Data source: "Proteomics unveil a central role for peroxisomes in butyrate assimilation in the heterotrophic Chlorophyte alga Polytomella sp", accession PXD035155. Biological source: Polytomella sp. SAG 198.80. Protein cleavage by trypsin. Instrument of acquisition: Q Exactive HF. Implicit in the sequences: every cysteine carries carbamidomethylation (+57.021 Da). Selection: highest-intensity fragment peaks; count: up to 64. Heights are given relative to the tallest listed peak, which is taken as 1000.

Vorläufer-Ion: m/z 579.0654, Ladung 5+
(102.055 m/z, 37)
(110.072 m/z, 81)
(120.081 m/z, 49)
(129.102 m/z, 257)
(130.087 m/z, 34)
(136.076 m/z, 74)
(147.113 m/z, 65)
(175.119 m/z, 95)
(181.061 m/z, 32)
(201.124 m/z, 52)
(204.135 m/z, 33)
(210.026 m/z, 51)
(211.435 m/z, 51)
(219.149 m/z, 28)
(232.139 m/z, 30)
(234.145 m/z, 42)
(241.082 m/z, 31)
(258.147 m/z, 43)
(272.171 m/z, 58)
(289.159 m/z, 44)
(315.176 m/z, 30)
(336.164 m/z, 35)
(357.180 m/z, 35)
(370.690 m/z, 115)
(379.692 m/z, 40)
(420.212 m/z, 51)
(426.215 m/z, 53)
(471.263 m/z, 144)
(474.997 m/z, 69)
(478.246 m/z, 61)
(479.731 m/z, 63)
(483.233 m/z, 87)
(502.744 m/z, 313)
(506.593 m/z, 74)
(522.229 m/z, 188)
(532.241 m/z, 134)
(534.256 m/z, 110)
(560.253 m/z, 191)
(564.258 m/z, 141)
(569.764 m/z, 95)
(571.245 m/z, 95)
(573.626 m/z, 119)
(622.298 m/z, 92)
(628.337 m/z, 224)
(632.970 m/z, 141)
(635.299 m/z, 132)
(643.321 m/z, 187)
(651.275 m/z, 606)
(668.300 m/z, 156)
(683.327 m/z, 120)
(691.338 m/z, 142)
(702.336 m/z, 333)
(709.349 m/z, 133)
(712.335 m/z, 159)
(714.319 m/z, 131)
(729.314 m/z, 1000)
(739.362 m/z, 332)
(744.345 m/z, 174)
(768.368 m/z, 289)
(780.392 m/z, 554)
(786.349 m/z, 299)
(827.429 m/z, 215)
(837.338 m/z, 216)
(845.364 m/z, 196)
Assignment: SRYDEADNGTEVNSHHLHNSPLEGGR, 90%
Modifications: none
Theoretical neutral mass: 2890.2979 Da
Explained intensity: 21%
Backbone bonds with an ion: 8 of 25
Order not fixed by the main ion series: S1-D4, A6-D7, N8-E11, V12-S20, P21-E23
Ions assigned:
(102.055 m/z, 37) E immonium
(110.072 m/z, 81) H immonium
(120.081 m/z, 49) ?
(129.102 m/z, 257) ?
(130.087 m/z, 34) ?
(136.076 m/z, 74) Y immonium
(147.113 m/z, 65) ?
(175.119 m/z, 95) y1+
(181.061 m/z, 32) ?
(201.124 m/z, 52) ?
(204.135 m/z, 33) ?
(210.026 m/z, 51) ?
(211.435 m/z, 51) ?
(219.149 m/z, 28) ?
(232.139 m/z, 30) y2+
(234.145 m/z, 42) ?
(241.082 m/z, 31) ?
(258.147 m/z, 43) ?
(272.171 m/z, 58) ?
(289.159 m/z, 44) y3+
(315.176 m/z, 30) ?
(336.164 m/z, 35) ?
(357.180 m/z, 35) ?
(370.690 m/z, 115) ?
(379.692 m/z, 40) ?
(420.212 m/z, 51) ?
(426.215 m/z, 53) ?
(471.263 m/z, 144) ?
(474.997 m/z, 69) ?
(478.246 m/z, 61) ?
(479.731 m/z, 63) ?
(483.233 m/z, 87) ?
(502.744 m/z, 313) ?
(506.593 m/z, 74) ?
(522.229 m/z, 188) b4+
(532.241 m/z, 134) ?
(534.256 m/z, 110) ?
(560.253 m/z, 191) ?
(564.258 m/z, 141) ?
(569.764 m/z, 95) ?
(571.245 m/z, 95) ?
(573.626 m/z, 119) ?
(622.298 m/z, 92) ?
(628.337 m/z, 224) y6+
(632.970 m/z, 141) ?
(635.299 m/z, 132) ?
(643.321 m/z, 187) ?
(651.275 m/z, 606) b5+
(668.300 m/z, 156) ?
(683.327 m/z, 120) ?
(691.338 m/z, 142) ?
(702.336 m/z, 333) ?
(709.349 m/z, 133) ?
(712.335 m/z, 159) y13-NH3++
(714.319 m/z, 131) ?
(729.314 m/z, 1000) ?
(739.362 m/z, 332) ?
(744.345 m/z, 174) ?
(768.368 m/z, 289) ?
(780.392 m/z, 554) ?
(786.349 m/z, 299) ?
(827.429 m/z, 215) y15++
(837.338 m/z, 216) b7+
(845.364 m/z, 196) ?